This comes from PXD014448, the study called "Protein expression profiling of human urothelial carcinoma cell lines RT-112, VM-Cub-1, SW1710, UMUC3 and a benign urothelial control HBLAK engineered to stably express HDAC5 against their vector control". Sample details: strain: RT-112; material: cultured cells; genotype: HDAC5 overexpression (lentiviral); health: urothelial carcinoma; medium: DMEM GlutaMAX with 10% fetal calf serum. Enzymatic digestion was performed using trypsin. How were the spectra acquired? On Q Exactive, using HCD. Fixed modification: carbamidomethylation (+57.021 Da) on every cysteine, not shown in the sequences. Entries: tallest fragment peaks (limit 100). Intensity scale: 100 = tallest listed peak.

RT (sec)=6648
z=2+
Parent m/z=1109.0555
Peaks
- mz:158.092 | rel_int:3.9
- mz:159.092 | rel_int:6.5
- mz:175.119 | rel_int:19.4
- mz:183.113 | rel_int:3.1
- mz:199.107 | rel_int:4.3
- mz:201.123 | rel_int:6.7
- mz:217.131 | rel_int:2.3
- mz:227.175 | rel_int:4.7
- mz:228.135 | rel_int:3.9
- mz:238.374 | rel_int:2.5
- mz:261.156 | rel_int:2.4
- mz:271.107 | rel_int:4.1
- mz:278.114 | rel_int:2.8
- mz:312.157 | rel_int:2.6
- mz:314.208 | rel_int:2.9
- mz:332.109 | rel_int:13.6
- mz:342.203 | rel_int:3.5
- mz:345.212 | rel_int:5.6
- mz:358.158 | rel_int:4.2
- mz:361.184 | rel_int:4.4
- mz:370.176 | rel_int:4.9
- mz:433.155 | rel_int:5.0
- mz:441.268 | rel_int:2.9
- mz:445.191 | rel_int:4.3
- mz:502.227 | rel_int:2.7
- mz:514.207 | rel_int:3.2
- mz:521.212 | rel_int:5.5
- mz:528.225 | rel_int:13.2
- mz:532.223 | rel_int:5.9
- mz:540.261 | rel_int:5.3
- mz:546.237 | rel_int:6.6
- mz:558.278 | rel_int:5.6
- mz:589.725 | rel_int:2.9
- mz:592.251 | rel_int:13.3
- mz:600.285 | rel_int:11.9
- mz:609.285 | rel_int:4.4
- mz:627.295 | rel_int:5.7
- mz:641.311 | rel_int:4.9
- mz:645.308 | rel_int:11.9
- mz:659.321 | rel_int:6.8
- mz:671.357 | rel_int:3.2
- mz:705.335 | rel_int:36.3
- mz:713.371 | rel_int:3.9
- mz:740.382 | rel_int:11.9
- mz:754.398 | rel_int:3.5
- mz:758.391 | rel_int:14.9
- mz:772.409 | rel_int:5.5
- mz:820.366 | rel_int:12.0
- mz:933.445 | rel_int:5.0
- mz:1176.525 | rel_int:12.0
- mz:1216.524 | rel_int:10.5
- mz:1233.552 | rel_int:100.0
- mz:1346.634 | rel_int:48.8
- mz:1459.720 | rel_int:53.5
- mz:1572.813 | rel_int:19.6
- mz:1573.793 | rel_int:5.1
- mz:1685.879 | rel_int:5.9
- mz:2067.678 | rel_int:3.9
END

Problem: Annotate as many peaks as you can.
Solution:
y1	175.119
y3	361.184
y4	521.212
y5	592.251
y6	705.335
y7	820.366
y8	933.445
y10	1176.525
y11	1233.552
y12	1346.634
y13	1459.720
y14	1572.813
y15	1685.879
b2	201.123
b5	532.223
b6	645.308
b7	758.391
y1-NH3	158.092
y11-NH3	1216.524
b2-H2O	183.113
b6-H2O	627.295
b7-H2O	740.382
int. LI	227.175
int. SED	332.109
int. DLI	342.203
int. EDL	358.158
int. TSED	433.155
int. SEDL	445.191

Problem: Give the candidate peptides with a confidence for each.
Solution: VTSEDLILIGNELDLACGER
Confidence: almost certain, 99%
Runners-up: none close

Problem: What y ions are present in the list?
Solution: y1, y3, y4, y5, y6, y7, y8, y10, y11, y12, y13, y14 and y15.

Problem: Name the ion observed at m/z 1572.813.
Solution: Peak at m/z 1572.813, assigned y14: the last 14 residues (ILIGNELDLACGER), charge 1+.